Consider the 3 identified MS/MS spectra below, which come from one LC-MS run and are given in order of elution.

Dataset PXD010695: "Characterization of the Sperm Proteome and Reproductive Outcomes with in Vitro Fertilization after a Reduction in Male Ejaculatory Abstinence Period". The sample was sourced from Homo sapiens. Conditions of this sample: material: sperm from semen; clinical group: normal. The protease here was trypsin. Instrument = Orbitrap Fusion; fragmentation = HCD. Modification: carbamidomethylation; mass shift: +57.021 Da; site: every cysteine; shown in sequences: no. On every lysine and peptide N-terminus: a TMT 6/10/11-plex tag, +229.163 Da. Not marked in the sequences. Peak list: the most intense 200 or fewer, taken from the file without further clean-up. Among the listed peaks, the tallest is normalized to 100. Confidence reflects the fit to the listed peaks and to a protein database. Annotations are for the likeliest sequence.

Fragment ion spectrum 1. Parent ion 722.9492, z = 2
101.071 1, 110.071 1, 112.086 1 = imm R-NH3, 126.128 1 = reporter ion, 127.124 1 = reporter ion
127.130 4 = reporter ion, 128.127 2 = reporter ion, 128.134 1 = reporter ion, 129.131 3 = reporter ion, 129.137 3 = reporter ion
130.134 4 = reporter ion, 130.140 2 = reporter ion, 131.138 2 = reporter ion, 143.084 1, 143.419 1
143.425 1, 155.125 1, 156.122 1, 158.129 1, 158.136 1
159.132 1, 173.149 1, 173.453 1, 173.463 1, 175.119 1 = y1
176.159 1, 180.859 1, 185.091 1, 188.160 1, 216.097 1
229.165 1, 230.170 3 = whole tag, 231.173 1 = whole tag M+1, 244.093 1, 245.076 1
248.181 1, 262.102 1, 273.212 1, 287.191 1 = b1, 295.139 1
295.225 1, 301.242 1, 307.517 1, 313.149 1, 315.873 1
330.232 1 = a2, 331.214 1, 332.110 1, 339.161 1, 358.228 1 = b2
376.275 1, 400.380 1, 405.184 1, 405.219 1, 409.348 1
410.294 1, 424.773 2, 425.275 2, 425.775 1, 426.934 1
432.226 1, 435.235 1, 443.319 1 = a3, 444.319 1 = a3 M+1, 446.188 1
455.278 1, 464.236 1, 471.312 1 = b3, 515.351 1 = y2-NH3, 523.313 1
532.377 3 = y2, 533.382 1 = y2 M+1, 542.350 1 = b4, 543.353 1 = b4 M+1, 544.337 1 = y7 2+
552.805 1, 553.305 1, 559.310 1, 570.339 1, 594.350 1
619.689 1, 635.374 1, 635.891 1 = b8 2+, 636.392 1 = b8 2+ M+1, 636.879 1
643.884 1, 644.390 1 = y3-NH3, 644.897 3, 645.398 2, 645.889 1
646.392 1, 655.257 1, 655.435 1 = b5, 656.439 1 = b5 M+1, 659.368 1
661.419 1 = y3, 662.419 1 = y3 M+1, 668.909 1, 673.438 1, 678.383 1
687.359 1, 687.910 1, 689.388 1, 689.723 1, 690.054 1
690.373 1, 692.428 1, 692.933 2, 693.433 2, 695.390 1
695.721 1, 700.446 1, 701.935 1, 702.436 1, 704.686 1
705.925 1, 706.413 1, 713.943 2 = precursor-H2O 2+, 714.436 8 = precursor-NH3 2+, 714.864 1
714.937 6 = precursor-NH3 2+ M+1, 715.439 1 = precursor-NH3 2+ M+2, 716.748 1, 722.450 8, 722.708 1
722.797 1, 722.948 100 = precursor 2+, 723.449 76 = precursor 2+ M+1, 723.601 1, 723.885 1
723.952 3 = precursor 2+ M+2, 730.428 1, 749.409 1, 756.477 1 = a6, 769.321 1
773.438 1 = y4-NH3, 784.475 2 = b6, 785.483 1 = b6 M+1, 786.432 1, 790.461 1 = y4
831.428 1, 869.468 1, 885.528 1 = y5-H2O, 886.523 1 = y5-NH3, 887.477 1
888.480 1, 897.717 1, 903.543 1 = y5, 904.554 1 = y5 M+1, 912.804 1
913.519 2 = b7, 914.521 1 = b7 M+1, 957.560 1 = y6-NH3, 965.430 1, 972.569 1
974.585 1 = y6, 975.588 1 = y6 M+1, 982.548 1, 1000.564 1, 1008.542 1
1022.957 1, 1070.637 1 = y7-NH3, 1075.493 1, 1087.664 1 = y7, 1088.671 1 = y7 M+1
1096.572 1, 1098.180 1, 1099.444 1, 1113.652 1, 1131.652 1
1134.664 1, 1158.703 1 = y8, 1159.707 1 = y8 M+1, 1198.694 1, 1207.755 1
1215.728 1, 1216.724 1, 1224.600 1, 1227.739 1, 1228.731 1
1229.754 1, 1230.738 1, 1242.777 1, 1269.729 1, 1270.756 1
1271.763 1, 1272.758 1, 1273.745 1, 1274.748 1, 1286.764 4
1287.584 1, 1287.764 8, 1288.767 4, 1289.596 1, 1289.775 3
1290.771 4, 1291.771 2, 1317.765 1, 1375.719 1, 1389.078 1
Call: GALALEEKR (prob. 0.99)
Precursor error: +1.6 ppm
Intensity explained: 75%

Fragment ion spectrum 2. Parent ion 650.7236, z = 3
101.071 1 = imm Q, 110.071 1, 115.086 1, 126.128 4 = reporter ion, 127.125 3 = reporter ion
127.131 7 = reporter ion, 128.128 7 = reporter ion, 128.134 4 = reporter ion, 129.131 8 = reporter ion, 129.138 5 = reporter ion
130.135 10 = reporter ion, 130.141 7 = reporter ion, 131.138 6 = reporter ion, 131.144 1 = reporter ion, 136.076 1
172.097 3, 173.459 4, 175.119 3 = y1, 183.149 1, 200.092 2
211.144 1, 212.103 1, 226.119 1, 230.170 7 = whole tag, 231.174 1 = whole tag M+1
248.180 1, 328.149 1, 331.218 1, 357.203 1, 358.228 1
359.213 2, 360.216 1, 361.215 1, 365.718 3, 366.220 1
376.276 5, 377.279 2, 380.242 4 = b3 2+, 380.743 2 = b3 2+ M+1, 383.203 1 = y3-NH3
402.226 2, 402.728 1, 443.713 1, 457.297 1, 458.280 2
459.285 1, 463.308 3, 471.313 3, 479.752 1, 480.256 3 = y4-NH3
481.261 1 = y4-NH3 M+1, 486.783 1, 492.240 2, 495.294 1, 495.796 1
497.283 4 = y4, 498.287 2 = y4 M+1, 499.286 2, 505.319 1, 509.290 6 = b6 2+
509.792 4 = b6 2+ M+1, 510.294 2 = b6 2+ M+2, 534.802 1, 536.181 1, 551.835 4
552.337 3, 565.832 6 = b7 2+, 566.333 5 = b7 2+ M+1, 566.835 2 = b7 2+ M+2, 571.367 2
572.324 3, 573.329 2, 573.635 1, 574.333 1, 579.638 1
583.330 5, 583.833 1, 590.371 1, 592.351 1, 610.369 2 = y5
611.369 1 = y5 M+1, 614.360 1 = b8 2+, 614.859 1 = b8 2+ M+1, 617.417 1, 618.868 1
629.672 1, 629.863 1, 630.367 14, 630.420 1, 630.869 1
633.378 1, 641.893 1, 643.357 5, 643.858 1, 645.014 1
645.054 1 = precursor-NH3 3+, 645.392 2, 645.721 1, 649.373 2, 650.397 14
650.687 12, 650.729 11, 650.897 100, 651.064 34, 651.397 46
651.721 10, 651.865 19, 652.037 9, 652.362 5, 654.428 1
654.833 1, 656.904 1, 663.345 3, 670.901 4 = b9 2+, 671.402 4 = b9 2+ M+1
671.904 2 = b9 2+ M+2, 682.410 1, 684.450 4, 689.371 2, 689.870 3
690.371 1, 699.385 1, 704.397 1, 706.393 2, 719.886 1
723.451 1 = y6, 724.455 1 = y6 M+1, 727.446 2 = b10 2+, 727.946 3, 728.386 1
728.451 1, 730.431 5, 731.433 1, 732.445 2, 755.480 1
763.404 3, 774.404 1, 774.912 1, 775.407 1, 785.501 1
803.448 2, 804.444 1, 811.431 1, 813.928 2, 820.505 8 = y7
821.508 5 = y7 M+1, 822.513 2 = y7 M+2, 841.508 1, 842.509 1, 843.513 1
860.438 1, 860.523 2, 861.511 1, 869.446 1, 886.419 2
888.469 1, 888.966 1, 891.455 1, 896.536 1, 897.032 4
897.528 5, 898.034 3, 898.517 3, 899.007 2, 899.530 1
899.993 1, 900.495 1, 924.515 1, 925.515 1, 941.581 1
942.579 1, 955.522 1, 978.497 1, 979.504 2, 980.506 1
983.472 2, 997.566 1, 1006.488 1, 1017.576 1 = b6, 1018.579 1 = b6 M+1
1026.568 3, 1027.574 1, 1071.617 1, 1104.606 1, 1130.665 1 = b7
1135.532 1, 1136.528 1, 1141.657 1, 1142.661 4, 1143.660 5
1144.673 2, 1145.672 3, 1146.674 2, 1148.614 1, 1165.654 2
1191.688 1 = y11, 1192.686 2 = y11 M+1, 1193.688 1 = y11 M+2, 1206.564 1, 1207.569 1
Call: GKDGSNLPILPPQR (prob. 0.99)
Precursor error: +1.3 ppm
Intensity explained: 23%

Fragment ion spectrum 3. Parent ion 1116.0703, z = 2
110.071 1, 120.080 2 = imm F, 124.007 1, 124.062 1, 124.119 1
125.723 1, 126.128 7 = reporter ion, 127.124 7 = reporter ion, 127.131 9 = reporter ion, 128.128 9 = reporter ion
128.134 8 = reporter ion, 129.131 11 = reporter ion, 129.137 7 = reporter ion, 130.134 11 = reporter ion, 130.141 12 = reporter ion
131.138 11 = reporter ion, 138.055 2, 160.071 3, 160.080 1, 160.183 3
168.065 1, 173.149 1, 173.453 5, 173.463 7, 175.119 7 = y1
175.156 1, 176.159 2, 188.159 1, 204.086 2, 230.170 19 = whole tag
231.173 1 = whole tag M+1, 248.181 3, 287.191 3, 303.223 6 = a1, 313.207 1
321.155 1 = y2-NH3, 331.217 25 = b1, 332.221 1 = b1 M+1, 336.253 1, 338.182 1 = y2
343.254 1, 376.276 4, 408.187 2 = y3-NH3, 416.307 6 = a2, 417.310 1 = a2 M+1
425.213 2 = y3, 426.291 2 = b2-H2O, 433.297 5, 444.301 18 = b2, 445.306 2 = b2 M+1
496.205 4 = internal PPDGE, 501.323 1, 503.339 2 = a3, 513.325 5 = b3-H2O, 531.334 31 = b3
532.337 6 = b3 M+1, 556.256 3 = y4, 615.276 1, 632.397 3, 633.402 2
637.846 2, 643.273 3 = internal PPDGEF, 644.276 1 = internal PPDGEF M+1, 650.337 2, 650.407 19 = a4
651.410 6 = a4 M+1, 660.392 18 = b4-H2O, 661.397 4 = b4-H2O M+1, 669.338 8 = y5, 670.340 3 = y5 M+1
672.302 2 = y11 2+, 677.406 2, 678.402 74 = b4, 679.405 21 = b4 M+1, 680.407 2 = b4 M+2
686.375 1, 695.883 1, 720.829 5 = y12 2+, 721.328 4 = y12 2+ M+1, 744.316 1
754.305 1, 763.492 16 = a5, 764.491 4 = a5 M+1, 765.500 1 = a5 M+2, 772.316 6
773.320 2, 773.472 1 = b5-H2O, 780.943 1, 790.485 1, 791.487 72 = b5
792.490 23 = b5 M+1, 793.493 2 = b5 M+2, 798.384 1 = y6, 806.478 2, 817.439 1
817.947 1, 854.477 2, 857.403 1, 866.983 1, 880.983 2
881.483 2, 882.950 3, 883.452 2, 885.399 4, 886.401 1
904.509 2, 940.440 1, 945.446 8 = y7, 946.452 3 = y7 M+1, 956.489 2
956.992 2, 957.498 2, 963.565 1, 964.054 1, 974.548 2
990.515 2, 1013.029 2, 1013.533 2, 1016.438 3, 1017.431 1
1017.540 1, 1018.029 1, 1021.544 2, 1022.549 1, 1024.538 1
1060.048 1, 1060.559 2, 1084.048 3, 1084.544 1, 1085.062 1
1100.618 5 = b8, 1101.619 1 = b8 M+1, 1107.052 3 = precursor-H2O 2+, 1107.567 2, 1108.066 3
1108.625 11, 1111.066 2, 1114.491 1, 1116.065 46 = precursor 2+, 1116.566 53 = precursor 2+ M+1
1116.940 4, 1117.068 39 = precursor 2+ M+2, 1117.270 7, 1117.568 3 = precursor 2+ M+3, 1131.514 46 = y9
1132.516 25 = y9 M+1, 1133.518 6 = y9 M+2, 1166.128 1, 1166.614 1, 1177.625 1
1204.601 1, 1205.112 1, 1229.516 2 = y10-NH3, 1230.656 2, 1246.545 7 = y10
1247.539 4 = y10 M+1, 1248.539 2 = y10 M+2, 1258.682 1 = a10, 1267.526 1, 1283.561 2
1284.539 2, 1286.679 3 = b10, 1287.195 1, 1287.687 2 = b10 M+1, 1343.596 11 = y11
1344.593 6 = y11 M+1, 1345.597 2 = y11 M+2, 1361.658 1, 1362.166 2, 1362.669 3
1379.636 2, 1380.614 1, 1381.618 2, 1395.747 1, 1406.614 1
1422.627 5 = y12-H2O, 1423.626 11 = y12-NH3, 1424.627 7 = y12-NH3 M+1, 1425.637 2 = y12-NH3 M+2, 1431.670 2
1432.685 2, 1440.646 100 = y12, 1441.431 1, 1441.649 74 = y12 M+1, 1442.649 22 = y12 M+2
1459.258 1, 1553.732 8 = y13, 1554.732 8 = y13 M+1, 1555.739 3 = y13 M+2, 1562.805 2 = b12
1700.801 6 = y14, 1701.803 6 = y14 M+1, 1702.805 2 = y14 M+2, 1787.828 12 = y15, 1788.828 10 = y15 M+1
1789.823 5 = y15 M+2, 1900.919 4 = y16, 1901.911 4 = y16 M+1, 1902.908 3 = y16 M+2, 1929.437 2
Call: TISFIPPDGEFELMSYR (prob. 0.99)
Precursor error: +3.5 ppm
Intensity explained: 84%